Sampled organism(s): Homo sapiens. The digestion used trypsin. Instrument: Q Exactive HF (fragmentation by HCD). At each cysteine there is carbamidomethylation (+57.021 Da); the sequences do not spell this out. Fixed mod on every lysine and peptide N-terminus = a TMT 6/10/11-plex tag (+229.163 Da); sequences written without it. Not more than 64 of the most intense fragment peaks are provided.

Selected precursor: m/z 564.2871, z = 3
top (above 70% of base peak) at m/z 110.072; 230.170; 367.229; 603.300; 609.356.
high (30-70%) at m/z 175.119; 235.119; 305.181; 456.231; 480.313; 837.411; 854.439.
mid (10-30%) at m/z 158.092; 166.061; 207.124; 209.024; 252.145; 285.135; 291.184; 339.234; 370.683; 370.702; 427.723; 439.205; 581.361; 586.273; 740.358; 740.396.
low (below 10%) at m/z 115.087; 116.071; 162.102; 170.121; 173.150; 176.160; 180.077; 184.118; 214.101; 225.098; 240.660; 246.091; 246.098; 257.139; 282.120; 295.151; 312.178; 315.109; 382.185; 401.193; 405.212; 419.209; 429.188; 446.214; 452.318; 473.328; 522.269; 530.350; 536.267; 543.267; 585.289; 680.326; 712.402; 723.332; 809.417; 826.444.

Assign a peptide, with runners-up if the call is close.
HLEMNPHFGSHR (0.99)

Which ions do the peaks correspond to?
175.12 is y1, 312.18 is y2, 456.23 is y4, 603.30 is y5, 740.36 is y6, 370.68 is y6(2+), 837.41 is y7, 419.21 is y7(2+), 367.23 is b1, 184.12 is b1(2+), 480.31 is b2, 240.66 is b2(2+), 609.36 is b3, 305.18 is b3(2+), 740.40 is b4, 370.70 is b4(2+), 854.44 is b5, 427.72 is b5(2+), 158.09 is y1-NH3, 295.15 is y2-NH3, 382.19 is y3-NH3, 439.21 is y4-NH3, 585.29 is y5-H2O, 586.27 is y5-NH3, 723.33 is y6-NH3, 536.27 is b7-NH3(2+), 339.23 is a1, 452.32 is a2, 581.36 is a3, 712.40 is a4, 826.44 is a5, 207.12 is PH-CO internal, 225.10 is SH internal, 235.12 is PH internal, 246.09 is MN internal, 257.14 is HF-CO internal, 282.12 is GSH internal, 285.14 is HF internal, 429.19 is HFGS internal, 110.07 is H immonium, 230.17 is cleaved tag

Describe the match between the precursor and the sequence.
Computed m/z 564.2860, giving +2.0 ppm error.

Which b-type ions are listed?
b1, b2, b3, b4 and b5.

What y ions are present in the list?
y1, y2, y4, y5, y6 and y7.

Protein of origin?
ATP-dependent RNA helicase A (DHX9, Q08211), residues 669 to 680.